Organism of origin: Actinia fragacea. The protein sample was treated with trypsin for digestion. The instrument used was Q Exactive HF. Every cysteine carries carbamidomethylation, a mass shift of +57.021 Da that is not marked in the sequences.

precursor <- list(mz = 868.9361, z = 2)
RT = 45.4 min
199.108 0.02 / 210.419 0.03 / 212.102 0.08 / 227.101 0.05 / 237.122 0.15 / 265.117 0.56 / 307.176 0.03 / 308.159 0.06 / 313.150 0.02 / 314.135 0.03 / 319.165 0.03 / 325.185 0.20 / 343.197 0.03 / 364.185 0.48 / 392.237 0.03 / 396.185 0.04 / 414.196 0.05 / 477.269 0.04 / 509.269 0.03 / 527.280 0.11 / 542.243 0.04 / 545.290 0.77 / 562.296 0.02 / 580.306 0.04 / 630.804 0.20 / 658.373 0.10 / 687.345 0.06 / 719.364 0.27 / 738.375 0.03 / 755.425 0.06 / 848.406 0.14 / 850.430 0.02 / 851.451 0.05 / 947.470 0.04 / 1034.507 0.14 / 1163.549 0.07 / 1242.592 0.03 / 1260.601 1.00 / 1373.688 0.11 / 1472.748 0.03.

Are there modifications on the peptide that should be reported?
Modifications to report: none.

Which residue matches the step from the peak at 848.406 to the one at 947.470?
Subtraction gives 99.064, which matches the residue mass of valine (V) (99.068).

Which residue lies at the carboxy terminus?
Arginine (R)

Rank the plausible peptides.
TYVLPESVEPSSVSSR
Conf.: firm, 99%

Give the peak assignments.
199.108 internal PE-CO; 227.101 internal PE; 237.122 a2; 265.117 b2; 314.135 internal PES; 364.185 b3; 477.269 b4; 542.243 internal PESVE; 630.804 y12++; 687.345 y13++; 719.364 y7; 848.406 y8; 947.470 y9; 1034.507 y10; 1163.549 y11; 1242.592 y12-H2O; 1260.601 y12; 1373.688 y13; 1472.748 y14

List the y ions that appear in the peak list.
y7, y8, y9, y10, y11, y12, y13 and y14.